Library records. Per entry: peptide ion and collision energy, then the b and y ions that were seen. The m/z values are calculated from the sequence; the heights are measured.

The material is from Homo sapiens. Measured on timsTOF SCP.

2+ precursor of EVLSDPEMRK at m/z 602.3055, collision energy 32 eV
303.214 [0.528] y2, 342.202 [0.960] b3
429.234 [0.478] b4, 434.254 [0.264] y3
544.261 [0.208] b5, 563.297 [0.287] y4
660.350 [0.612] y5, 770.357 [0.433] b7
775.377 [0.522] y6, 862.409 [1.000] y7
975.493 [0.730] y8

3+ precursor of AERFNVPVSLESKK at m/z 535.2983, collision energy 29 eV
309.653 [0.364] b5 2+, 346.203 [0.560] y6 2+
357.188 [0.235] b3, 359.188 [0.377] b6 2+
362.240 [0.295] y3, 395.737 [0.417] y7 2+
407.714 [0.483] b7 2+, 444.263 [1.000] y8 2+
457.248 [0.292] b8 2+, 491.282 [0.387] y4
504.257 [0.195] b4, 604.366 [0.338] y5
618.299 [0.795] b5, 691.398 [0.397] y6
702.404 [0.265] y12 2+, 717.368 [0.834] b6
766.925 [0.295] y13 2+, 790.467 [0.268] y7
887.520 [0.192] y8, 913.489 [0.079] b8
986.588 [0.288] y9, 1000.521 [0.229] b9
1242.648 [0.285] b11

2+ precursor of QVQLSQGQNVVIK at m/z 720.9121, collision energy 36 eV
356.193 [0.750] b3, 359.265 [0.296] y3
469.277 [1.000] b4, 556.309 [0.991] b5
684.367 [0.648] b6, 885.515 [0.463] y8
972.547 [0.815] y9, 1085.631 [0.704] y10

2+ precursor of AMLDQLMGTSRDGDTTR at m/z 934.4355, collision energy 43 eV
377.214 [0.931] y3, 549.263 [1.000] y5
559.254 [0.525] b5, 664.290 [0.624] y6
1048.480 [0.317] b10

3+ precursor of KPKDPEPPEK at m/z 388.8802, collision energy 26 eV
226.155 [0.465] b2, 276.155 [0.634] y2
348.190 [0.570] b6 2+, 348.682 [0.657] y6 2+
354.250 [0.378] b3, 373.208 [0.849] y3
396.716 [0.657] b7 2+, 469.277 [0.256] b4
470.243 [0.587] y8 2+, 470.261 [1.000] y4
566.330 [0.401] b5, 695.372 [0.233] b6
696.356 [0.221] y6, 792.425 [0.535] b7
811.383 [0.506] y7, 939.478 [0.668] y8